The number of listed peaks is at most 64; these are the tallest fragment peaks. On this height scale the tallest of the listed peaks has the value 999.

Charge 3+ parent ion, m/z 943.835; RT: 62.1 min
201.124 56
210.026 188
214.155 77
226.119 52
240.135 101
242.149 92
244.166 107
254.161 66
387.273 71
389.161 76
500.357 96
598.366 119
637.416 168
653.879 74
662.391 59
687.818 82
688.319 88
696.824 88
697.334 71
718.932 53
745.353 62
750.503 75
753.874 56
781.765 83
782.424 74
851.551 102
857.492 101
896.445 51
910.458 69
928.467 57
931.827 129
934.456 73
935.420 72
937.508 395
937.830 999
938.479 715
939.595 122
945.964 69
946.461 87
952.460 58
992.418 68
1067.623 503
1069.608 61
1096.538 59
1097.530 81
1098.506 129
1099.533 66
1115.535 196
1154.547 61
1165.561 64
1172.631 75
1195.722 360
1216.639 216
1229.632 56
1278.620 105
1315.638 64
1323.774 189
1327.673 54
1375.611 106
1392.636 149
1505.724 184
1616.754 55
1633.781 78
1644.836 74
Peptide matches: {"QLEDGRTLSDYNIQKESTLHLVLR via the M+1 peak": "90%"}
Chemical formula: C122H202N36O41
Calculated monoisotopic mass: 2827.4828 Da
Intensity explained: 64%
Bonds covered: 15 of 23
Order not shown by the fragments: Q1-L2, D4-D10, V22-L23
Fragment matches: int. LS at 201.124; a2 at 214.155; b2 at 242.149; y3 at 387.273; y4 at 500.357; y10++ at 598.366; y5 at 637.416; y11-NH3++ at 653.879; y11++ at 662.391; b12-H2O++ at 687.818; b12-NH3++ at 688.319; b12++ at 696.824; y12++ at 718.932; y6 at 750.503; y7 at 851.551; y14++ at 857.492; b8-NH3 at 896.445; prec-H2O+++ at 937.508; prec-NH3+++ at 937.830; b16++ at 945.964; b16++ iso1 at 946.461; y9 at 1067.623; b19++ at 1096.538; b10-H2O at 1097.530; b10-NH3 at 1098.506; b10 at 1115.535; y10 at 1195.722; y21++ at 1229.632; b11 at 1278.620; y11 at 1323.774; b23++ at 1327.673; b12-NH3 at 1375.611; b12 at 1392.636; b13 at 1505.724; b14-NH3 at 1616.754; b14 at 1633.781

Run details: The analysed material came from Homo sapiens. The sample: material: lung tissue; clinical group: lung adenocarcinoma tumor; method: nanoLC-MS/MS, Q Exactive Plus, data-dependent, label-free. Digestion protease: trypsin. Peptide fragmentation: HCD.